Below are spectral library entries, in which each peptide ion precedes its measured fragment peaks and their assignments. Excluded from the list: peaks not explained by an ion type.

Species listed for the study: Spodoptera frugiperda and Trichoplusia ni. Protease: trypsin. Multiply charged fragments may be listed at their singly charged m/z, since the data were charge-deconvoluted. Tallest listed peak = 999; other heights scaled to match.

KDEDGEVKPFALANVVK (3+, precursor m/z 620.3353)
120.081=646 "F immonium"
129.103=999 "y1-H2O"
130.086=130 "y1-NH3"
147.113=406 "y1"
244.130=83 "b2"
479.785=132 "y9^2"
488.204=105 "b4"
643.408=134 "y6"
674.265=143 "b6"
714.454=152 "y7"
773.332=458 "b7"
861.527=143 "y8"
901.419=136 "b8"
958.576=959 "y9"
Probability: 99%

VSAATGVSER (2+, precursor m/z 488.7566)
131.081=38 "internal SA-CO"
143.081=35 "internal AA"
159.076=63 "internal SA"
159.113=268 "a2"
169.097=218 "b2-H2O"
175.119=117 "y1"
187.108=231 "b2"
230.115=32 "internal SAA"
240.134=327 "b3-H2O"
258.145=164 "b3"
304.160=42 "y2"
329.181=38 "b4"
351.183=58 "y7-H2O^2"
391.194=117 "y3"
430.216=41 "y9-H2O^2"
547.283=603 "y5"
648.331=897 "y6"
701.356=40 "y7-H2O"
719.367=749 "y7"
772.387=37 "y8-H2O"
790.408=891 "y8"
859.428=117 "y9-H2O"
877.435=999 "y9"
Probability: 99%

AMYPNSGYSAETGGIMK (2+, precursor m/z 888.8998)
129.102=30 "y1-H2O"
130.086=16 "y1-NH3"
136.076=497 "Y immonium"
147.112=37 "y1"
175.090=211 "a2"
184.108=31 "internal PN-CO"
202.082=28 "internal NS"
203.085=217 "b2"
212.104=209 "internal PN"
278.153=140 "y2"
281.124=16 "internal PNS-H2O"
299.135=147 "internal PNS"
356.157=29 "internal PNSG"
366.148=19 "b3"
391.237=20 "y3"
448.261=30 "y4"
505.280=123 "y5"
519.220=60 "internal PNSGY"
606.330=221 "y6"
717.359=18 "y7-H2O"
735.375=142 "y7"
779.351=20 "y15-NH3^2"
806.411=178 "y8"
893.441=537 "y9"
1056.496=221 "y10"
1113.520=346 "y11"
1200.562=434 "y12"
1297.583=21 "y13-NH3"
1314.589=388 "y13"
1393.642=30 "y14-H2O"
1394.635=227 "y14-NH3"
1411.654=999 "y14"
1574.715=143 "y15"
Probability: 99%

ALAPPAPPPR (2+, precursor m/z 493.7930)
141.103=36 "internal AP-CO"
157.134=55 "a2"
169.097=50 "internal AP"
185.129=87 "b2"
195.113=19 "internal PP"
238.155=11 "b3-H2O"
256.166=26 "b3"
266.150=31 "internal APP"
269.161=92 "y5^2"
369.225=14 "y3"
466.278=144 "y4"
537.314=49 "y5"
634.368=500 "y6"
731.421=999 "y7"
802.458=56 "y8"
Probability: 99%